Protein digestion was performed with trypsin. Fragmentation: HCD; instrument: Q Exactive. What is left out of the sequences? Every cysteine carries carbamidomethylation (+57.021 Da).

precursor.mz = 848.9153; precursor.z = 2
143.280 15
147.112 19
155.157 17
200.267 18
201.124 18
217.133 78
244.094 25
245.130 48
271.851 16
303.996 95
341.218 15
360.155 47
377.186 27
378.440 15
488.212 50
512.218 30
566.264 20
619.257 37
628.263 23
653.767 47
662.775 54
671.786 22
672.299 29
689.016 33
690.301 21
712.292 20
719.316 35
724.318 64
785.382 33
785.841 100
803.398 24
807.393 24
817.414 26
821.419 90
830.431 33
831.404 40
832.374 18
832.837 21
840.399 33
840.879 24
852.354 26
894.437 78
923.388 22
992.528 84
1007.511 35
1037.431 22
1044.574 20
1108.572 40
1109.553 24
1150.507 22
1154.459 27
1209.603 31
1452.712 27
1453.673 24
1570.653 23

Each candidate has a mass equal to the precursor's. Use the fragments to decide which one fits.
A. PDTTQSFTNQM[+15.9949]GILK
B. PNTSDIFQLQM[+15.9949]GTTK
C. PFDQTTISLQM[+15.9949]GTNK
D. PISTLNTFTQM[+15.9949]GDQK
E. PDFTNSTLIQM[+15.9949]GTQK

The answer is C, PFDQTTISLQM[+15.9949]GTNK.

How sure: almost certain
Assigned peaks:
| m/z | ion |
|---|---|
| 147.112 | y1 |
| 566.264 | y5 |
| 807.393 | y7 |
| 894.437 | y8 |
| 1007.511 | y9 |
| 1108.572 | y10 |
| 1209.603 | y11 |
| 1452.712 | y13 |
| 245.130 | b2 |
| 360.155 | b3 |
| 488.212 | b4 |
| 690.301 | b6 |
| 803.398 | b7 |
| 830.431 | y8-64 |
| 1044.574 | y10-64 |
| 672.299 | b6-18 |
| 785.382 | b7-18 |
| 217.133 | a2 |
| 840.399 | parent-17^2 |